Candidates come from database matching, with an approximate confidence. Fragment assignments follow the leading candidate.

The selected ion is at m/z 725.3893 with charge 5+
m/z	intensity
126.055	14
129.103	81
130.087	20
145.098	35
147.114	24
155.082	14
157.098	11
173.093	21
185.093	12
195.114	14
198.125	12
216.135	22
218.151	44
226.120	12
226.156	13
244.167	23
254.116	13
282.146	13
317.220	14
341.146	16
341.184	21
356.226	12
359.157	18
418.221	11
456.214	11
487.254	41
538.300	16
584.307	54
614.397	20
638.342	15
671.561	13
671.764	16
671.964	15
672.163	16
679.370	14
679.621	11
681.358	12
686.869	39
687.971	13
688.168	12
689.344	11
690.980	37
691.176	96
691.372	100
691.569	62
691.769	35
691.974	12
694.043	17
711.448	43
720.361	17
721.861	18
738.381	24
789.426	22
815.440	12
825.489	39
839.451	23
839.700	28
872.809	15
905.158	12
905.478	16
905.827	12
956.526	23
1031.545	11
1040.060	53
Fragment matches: 147.114 y1 +K | 218.151 y2 +A | 317.220 y3 +V | 614.397 y6 +PSL | 711.448 y7 +P | 356.226 y7^2 | 825.489 y8 +N | 1040.060 y19^2 | 872.809 y24^3 | 905.158 y25^3 +P | 671.561 y32^5 | 173.093 b2 +TA | 129.103 y1-H2O | 130.087 y1-NH3 | 1031.545 y19-NH3^2 | 155.082 b2-H2O | 738.381 b8-H2O | 418.221 b9-H2O^2 | 145.098 a2 | 282.146 internal PPS | 359.157 internal PSSS | 456.214 internal PPSSS | 487.254 internal PSSSK | 538.300 internal PPQSK | 584.307 internal PPSSSK | 689.344 internal PNSSFR | 671.764 y32^5 iso1 | 671.964 y32^5 iso2 | 672.163 y32^5 iso3
Proposed sequence: TAPPSSSKPGPPPQSKPNSSFRPPQKDNPPSLVAK
Assignment confidence: 0.90
Mods: none
Theoretical neutral mass: 3621.8903 Da
Matched intensity: 46%
Bond coverage: 11 of 34
Source protein: Serine/threonine-protein kinase PAK 6 (PAK6, Q9NQU5)
Protein positions: 271-305
Species: Homo sapiens
Neutral mass: 3621.910 Da

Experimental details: This one is from Homo sapiens. The fragments were produced by HCD.